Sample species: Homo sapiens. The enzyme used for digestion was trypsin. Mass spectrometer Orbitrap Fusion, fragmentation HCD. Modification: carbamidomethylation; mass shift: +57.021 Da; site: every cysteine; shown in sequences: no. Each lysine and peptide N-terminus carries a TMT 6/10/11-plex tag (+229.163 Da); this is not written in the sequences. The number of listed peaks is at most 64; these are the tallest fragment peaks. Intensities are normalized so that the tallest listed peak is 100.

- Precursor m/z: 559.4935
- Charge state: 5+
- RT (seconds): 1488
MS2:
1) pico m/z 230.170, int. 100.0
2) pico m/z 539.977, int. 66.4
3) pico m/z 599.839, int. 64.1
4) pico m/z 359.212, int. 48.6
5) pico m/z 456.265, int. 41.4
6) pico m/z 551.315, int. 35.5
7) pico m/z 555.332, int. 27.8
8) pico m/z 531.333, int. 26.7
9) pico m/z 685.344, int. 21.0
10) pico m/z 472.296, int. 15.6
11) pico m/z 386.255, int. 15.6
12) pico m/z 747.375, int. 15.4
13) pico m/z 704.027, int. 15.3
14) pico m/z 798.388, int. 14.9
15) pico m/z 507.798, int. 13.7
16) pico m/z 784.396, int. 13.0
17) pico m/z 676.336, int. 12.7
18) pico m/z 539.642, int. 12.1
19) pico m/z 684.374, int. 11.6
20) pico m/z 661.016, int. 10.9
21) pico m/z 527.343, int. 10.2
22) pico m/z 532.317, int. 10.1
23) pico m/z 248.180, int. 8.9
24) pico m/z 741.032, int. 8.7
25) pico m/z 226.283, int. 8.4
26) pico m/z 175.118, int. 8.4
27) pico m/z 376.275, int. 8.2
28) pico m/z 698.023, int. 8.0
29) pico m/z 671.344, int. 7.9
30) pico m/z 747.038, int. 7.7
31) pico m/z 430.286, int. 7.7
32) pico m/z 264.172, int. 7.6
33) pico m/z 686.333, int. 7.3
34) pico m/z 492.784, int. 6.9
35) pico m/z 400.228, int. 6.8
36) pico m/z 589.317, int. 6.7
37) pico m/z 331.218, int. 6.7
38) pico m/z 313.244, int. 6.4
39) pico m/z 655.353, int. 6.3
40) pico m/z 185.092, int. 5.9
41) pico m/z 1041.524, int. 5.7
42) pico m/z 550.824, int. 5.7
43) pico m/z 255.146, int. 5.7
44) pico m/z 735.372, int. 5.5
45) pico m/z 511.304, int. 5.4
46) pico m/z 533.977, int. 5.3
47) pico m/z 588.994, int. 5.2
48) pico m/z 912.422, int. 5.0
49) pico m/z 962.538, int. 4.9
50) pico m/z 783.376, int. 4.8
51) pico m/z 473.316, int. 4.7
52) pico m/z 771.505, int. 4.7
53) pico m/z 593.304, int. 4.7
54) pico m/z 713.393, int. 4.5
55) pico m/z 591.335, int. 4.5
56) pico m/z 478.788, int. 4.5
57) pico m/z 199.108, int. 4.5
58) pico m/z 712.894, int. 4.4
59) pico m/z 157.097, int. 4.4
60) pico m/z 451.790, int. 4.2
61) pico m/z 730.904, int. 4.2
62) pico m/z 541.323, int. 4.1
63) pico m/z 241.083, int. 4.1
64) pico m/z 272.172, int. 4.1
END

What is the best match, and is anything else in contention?
EPVEETDRPSPEPSNEAAKPR (99%)

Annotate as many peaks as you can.
y1 +R (175.118), y2 +P (272.172), y5 +AAK (771.505), y5++ (386.255), y7++ +NE (507.798), y8++ +S (551.315), y9++ +P (599.839), y9+++ (400.228), y11++ +PE (712.894), y14+++ +RPS (588.994), y16+++ +TD (661.016), y17+++ +E (704.027), y18+++ +E (747.038), b1 +E (359.212), b2 +P (456.265), b3 +V (555.332), b4 +E (684.374), b8++ (593.304), b10++ +PS (685.344), b12++ +PE (798.388), y2-NH3 (255.146), y9-NH3++ (591.335), y10-H2O++ (655.353), b10-H2O++ (676.336), a1 (331.218), a3 (527.343), int(PS-CO) (157.097), int(PS) (185.092), whole tag (230.170), y11++ 13C (713.393), y18+++ 13C (747.375)

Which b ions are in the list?
b1, b2, b3, b4, b8, b10 and b12.